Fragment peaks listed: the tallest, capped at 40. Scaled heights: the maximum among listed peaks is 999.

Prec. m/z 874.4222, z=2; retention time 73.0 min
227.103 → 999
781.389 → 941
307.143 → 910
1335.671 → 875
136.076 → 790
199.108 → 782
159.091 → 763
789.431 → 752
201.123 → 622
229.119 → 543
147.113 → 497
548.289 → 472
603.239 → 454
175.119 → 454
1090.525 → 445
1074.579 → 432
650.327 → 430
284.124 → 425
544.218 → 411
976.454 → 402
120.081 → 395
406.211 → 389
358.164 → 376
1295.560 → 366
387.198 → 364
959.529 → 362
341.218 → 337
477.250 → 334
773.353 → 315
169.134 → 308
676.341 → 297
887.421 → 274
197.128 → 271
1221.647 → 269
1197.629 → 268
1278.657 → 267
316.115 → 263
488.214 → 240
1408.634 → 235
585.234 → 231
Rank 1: DAPEGGFDAVLQAAVC(cam)K
Reliability: 0.99
Mass error: +3.0 ppm
Bonds covered: 14 of 16
Observed mass: 1746.830 Da
Residues the ladder does not order: D1-A2, A9-V10
Assignments: internal PE (227.10) | y15++ (781.39) | y2 (307.14) | y13 (1335.67) | internal PE-CO (199.11) | y7 (789.43) | y1 (147.11) | y5 (548.29) | internal PEGGFD (603.24) | y10 (1074.58) | b3 (284.12) | imm F (120.08) | y3 (406.21) | y9 (959.53) | internal VLQ (341.22) | y4 (477.25) | y6 (676.34) | y11 (1221.65) | y12 (1278.66) | internal PEGGF (488.21)

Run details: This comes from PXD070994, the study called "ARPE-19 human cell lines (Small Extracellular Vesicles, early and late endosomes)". Source organism: Homo sapiens. Digestion enzyme: trypsin. The mass spectrometer was Q Exactive HF.